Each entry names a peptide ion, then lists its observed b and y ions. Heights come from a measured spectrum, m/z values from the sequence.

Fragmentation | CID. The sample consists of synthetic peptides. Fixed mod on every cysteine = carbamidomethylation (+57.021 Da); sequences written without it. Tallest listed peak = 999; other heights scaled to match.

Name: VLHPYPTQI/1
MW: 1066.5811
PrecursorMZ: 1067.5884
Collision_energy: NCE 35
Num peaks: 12
350.219 110 b3
361.208 20 y3
447.271 10 b4
458.261 470 y4
610.335 340 b5
621.324 140 y5
707.388 20 b6
718.377 999 y6
808.435 20 b7
855.436 220 y7
936.494 150 b8
968.520 10 y8

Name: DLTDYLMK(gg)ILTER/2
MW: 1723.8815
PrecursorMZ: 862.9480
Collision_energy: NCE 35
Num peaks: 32
304.162 120 y2
330.166 160 b3
405.209 759 y3
437.261 60 y6²⁺
445.193 140 b4
502.781 170 y7²⁺
518.293 759 y4
547.763 100 b8²⁺
559.324 140 y8²⁺
604.305 180 b9²⁺
608.256 240 b5
631.377 809 y5
640.855 270 y9²⁺
660.847 170 b10²⁺
698.369 430 y10²⁺
711.371 190 b11²⁺
721.340 360 b6
748.893 599 y11²⁺
775.892 180 b12²⁺
805.435 619 y12²⁺
852.381 689 b7
873.515 579 y6
1004.556 999 y7
1094.519 350 b8
1117.640 559 y8
1207.603 310 b9
1280.703 250 y9
1320.687 619 b10
1395.730 110 y10
1421.734 150 b11
1496.778 90 y11
1550.777 140 b12

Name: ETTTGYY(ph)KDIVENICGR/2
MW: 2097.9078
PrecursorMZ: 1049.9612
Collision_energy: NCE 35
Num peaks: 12
619.298 30 y5
748.341 50 y6
805.358 999 y12²⁺
833.868 30 y13²⁺
847.409 50 y7
884.392 30 y14²⁺
934.395 20 b15²⁺
960.493 40 y8
985.440 40 y16²⁺
1075.520 30 y9
1203.615 10 y10
1609.708 30 y12

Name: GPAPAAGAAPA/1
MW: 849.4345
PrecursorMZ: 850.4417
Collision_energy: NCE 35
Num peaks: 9
394.208 10 b5
457.241 10 y6
465.246 40 b6
522.267 30 b7
593.304 150 b8
625.330 110 y8
664.341 999 b9
696.367 20 y9
761.394 20 b10

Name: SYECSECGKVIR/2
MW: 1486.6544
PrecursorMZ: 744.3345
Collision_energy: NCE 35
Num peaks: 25
251.103 120 b2
288.203 160 y2
366.713 30 y6²⁺
380.145 100 b3
387.271 340 y3
431.234 20 y7²⁺
474.750 70 y8²⁺
515.366 100 y4
540.176 50 b4
554.766 599 y9²⁺
572.388 420 y5
619.287 999 y10²⁺
627.208 20 b5
700.818 290 y11²⁺
732.419 659 y6
756.250 50 b6
861.461 480 y7
916.281 40 b7
948.493 939 y8
973.303 20 b8
1101.398 80 b9
1108.524 589 y9
1200.466 190 b10
1237.566 340 y10
1313.550 240 b11

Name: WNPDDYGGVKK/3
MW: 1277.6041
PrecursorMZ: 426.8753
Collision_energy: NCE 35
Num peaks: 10
187.642 20 y3²⁺
301.130 120 b2
326.195 120 y6²⁺
383.708 30 y7²⁺
441.222 20 y8²⁺
488.319 30 y5
489.748 999 y9²⁺
546.770 70 y10²⁺
566.757 60 b10²⁺
628.236 20 b5

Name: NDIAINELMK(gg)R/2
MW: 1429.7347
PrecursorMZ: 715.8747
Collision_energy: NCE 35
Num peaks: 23
230.077 40 b2
343.161 260 b3
395.716 20 y5²⁺
414.198 310 b4
417.257 140 y2
452.737 20 y6²⁺
509.279 210 y7²⁺
527.282 90 b5
544.798 70 y8²⁺
548.297 180 y3
601.340 300 y9²⁺
641.325 80 b6
658.853 889 y10²⁺
661.381 140 y4
770.368 70 b7
790.424 130 y5
883.452 40 b8
904.467 569 y6
1014.492 30 b9
1017.551 999 y7
1088.588 410 y8
1201.672 20 y9
1256.630 170 b10

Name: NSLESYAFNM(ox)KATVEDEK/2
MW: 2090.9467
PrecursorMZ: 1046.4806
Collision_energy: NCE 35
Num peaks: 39
391.182 461 y3
444.209 230 b4
520.225 538 y4
533.758 154 y9²⁺
619.293 384 y5
651.295 230 b11²⁺
686.814 154 b12²⁺
694.304 461 b6
720.341 999 y6
737.338 77 b13²⁺
765.341 154 b7
781.364 538 y13²⁺
786.872 77 b14²⁺
791.378 615 y7
824.880 615 y14²⁺
851.393 384 b15²⁺
889.401 384 y15²⁺
908.907 307 b16²⁺
912.410 307 b8
919.473 768 y8
945.943 384 y16²⁺
973.428 461 b17²⁺
989.459 307 y17²⁺
1026.453 154 b9
1066.509 230 y9
1173.488 384 b10
1180.551 692 y10
1301.583 384 b11
1327.620 692 y11
1372.620 461 b12
1398.657 768 y12
1473.668 307 b13
1561.720 461 y13
1572.736 384 b14
1648.752 538 y14
1701.779 307 b15
1777.795 230 y15
1816.806 768 b16
1945.848 77 b17

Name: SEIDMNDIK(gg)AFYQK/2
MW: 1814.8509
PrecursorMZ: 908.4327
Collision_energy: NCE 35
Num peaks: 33
275.171 70 y2
330.166 50 b3
438.235 440 y3
445.193 140 b4
506.285 20 y7²⁺
563.798 10 y8²⁺
576.233 130 b5
580.766 20 b9²⁺
585.303 509 y4
616.285 30 b10²⁺
620.820 50 y9²⁺
656.340 999 y5
686.340 170 y10²⁺
690.276 100 b6
743.853 470 y11²⁺
771.351 70 b12²⁺
800.395 689 y12²⁺
805.303 240 b7
835.380 270 b13²⁺
864.917 140 y13²⁺
898.478 739 y6
918.387 170 b8
1011.562 430 y7
1126.589 410 y8
1160.525 320 b9
1231.562 210 b10
1240.632 500 y9
1371.673 210 y10
1378.631 330 b11
1486.699 220 y11
1541.694 150 b12
1599.784 40 y12
1669.753 90 b13

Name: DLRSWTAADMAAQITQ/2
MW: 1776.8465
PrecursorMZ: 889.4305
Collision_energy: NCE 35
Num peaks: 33
248.124 20 y2
361.208 100 y3
385.219 80 b3
472.251 50 b4
489.267 160 y4
560.304 190 y5
574.264 10 b10²⁺
609.782 90 b11²⁺
631.341 150 y6
645.301 180 b12²⁺
658.331 160 b5
709.330 250 b13²⁺
759.378 290 b6
762.381 150 y7
765.872 579 b14²⁺
775.375 90 y14²⁺
816.396 999 b15²⁺
830.416 250 b7
831.917 130 y15²⁺
877.408 120 y8
901.453 380 b8
948.445 140 y9
1016.480 230 b9
1019.483 130 y10
1120.530 110 y11
1147.520 400 b10
1218.557 569 b11
1289.594 470 b12
1306.610 20 y12
1393.642 60 y13
1417.653 390 b13
1530.737 679 b14
1631.785 120 b15

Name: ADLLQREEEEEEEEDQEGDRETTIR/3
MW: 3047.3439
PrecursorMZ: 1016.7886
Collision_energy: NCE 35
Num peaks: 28
388.225 90 y6²⁺
474.249 30 y8²⁺
490.298 20 y4
538.770 10 y9²⁺
602.799 100 y10²⁺
619.341 20 y5
660.313 40 y11²⁺
724.834 10 y12²⁺
775.442 10 y6
789.356 20 y13²⁺
826.442 10 b7
853.877 20 y14²⁺
918.398 40 y15²⁺
955.484 999 b8
982.919 50 y16²⁺
986.916 20 b16²⁺
1047.441 30 y17²⁺
1084.527 30 b9
1111.962 30 y18²⁺
1176.483 30 y19²⁺
1213.570 20 b10
1215.512 20 b20²⁺
1280.034 20 b21²⁺
1342.612 20 b11
1437.623 30 b24²⁺
1471.655 20 b12
1600.697 10 b13
1844.767 40 b15

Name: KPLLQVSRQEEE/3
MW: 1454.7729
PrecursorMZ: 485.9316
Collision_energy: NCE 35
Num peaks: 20
148.060 82 y1
277.103 47 y2
290.694 94 b5²⁺
339.239 24 b3
340.229 118 b6²⁺
383.745 71 b7²⁺
389.172 47 y6²⁺
438.707 35 y7²⁺
452.323 35 b4
461.795 59 b8²⁺
525.825 94 b9²⁺
534.204 12 y4
580.382 129 b5
590.346 282 b10²⁺
615.820 12 y10²⁺
654.867 999 b11²⁺
679.450 35 b6
690.305 24 y5
777.337 82 y6
876.406 35 y7

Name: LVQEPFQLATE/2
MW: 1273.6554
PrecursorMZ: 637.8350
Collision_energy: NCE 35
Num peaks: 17
213.160 150 b2
249.108 460 y2
320.145 210 y3
341.218 180 b3
433.229 500 y4
470.261 819 b4
561.288 240 y5
567.314 60 b5
708.356 60 y6
714.382 260 b6
805.409 999 y7
842.441 729 b7
934.452 180 y8
955.525 410 b8
1026.562 679 b9
1062.510 70 y9
1127.609 290 b10

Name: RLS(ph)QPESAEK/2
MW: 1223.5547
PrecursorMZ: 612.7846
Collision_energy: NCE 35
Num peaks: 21
270.192 569 b2
276.155 160 y2
330.664 10 y6²⁺
347.193 150 y3
434.225 729 y4
437.191 30 b3
439.692 60 b7²⁺
475.211 10 b8²⁺
478.192 20 y8²⁺
534.734 60 y9²⁺
539.732 50 b9²⁺
563.267 70 y5
660.320 999 y6
662.302 20 b5
788.378 340 y7
791.345 320 b6
878.377 50 b7
949.414 100 b8
955.377 250 y8
1068.461 20 y9
1078.456 390 b9